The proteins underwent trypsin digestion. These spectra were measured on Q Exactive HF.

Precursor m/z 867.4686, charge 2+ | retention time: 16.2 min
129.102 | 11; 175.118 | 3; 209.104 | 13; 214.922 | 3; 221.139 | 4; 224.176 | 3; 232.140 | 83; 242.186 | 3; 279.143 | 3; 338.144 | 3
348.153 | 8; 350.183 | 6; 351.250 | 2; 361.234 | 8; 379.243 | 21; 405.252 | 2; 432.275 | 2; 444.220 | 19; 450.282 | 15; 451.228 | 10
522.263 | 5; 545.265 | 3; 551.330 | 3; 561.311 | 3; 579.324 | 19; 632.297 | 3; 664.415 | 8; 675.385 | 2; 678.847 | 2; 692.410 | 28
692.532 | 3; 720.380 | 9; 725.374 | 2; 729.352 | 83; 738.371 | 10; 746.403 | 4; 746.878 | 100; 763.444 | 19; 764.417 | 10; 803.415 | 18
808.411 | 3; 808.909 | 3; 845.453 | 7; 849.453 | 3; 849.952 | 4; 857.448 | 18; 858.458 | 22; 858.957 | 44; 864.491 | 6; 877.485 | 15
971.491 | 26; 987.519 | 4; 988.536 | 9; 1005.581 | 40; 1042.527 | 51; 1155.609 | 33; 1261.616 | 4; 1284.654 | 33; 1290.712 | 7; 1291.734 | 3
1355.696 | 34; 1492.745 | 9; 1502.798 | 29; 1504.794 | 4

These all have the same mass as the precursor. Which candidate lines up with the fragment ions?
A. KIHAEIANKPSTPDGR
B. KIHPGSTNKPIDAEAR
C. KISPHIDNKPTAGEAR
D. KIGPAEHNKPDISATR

Option: A; peptide: KIHAEIANKPSTPDGR.

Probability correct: 99%
Fragment ions: 175.12 y1, 209.10 HA internal, 224.18 b2-H2O, 232.14 y2, 242.19 b2, 338.14 HAE internal, 351.25 a3, 361.23 b3-H2O, 379.24 b3, 432.28 b4-H2O, 444.22 y4, 450.28 b4, 451.23 IHAE internal, 545.27 y5, 551.33 a5, 561.31 b5-H2O, 579.32 b5, 632.30 y6, 664.42 a6, 675.39 b6-NH3, 692.41 b6, 729.35 y7, 738.37 y14-NH3²⁺, 746.88 y14²⁺, 763.44 b7, 803.42 y15²⁺, 857.45 y8, 858.46 p-H2O²⁺, 858.96 p-NH3²⁺, 877.49 b8, 971.49 y9, 1005.58 b9, 1042.53 y10, 1155.61 y11, 1284.65 y12, 1290.71 b12, 1355.70 y13, 1492.75 y14, 1502.80 b14